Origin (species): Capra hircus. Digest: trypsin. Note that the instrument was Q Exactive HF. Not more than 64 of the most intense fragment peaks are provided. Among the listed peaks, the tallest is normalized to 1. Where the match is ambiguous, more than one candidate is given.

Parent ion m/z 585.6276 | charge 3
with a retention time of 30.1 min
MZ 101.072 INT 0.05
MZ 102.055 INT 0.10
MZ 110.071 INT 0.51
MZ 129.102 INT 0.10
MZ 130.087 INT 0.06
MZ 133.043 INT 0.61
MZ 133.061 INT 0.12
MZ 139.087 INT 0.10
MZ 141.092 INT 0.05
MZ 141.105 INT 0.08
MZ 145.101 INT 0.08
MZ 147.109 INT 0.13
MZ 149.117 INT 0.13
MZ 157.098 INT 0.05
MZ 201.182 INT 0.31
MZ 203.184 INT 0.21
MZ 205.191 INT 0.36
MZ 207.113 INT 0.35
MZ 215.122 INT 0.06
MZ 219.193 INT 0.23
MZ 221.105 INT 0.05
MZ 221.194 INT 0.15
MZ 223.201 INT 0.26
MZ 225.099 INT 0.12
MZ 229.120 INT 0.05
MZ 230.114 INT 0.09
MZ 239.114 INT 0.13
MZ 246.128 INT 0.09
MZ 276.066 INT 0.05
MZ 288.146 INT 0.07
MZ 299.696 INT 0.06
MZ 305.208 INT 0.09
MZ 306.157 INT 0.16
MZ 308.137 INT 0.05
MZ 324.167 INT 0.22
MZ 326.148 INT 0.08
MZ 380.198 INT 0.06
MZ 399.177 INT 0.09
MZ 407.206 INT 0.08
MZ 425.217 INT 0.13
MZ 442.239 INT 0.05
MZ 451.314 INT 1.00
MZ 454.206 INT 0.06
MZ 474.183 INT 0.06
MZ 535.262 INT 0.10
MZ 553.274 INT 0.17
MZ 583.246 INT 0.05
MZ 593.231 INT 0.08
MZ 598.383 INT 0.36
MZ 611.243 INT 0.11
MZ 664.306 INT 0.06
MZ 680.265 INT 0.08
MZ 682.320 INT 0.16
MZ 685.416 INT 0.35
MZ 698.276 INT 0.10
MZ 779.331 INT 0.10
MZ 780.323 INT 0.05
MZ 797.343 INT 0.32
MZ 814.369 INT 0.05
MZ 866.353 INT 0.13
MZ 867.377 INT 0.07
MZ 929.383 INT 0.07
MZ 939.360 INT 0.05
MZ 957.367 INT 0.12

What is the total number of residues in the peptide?
12 residues.

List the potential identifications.
VSHTQEDC(+57.02)LSFK(+304.21)
Est. probability: 0.99

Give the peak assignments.
101.07 [imm(Q)]; 102.06 [imm(E)]; 110.07 [imm(H)]; 133.04 [imm(C(cam))]; 221.11 [internal-HT-H2O]; 225.10 [internal-SH]; 230.11 [internal-TQ]; 239.11 [internal-HT]; 276.07 [internal-DC(+57.02)]; 299.70 [y2++]; 306.16 [b3-H2O]; 308.14 [internal-SHT-H2O]; 324.17 [b3]; 326.15 [internal-SHT]; 399.18 [b7++]; 407.21 [b4-H2O]; 425.22 [b4]; 451.31 [y1]; 454.21 [internal-SHTQ]; 474.18 [internal-TQED]; 535.26 [b5-H2O]; 553.27 [b5]; 598.38 [y2]; 664.31 [b6-H2O]; 682.32 [b6]; 685.42 [y3]; 779.33 [b7-H2O]; 780.32 [b7-NH3]; 797.34 [b7]; 929.38 [a8]; 939.36 [b8-H2O]; 957.37 [b8]

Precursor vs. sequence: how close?
Error in ppm: -0.1 (calculated m/z 585.6277).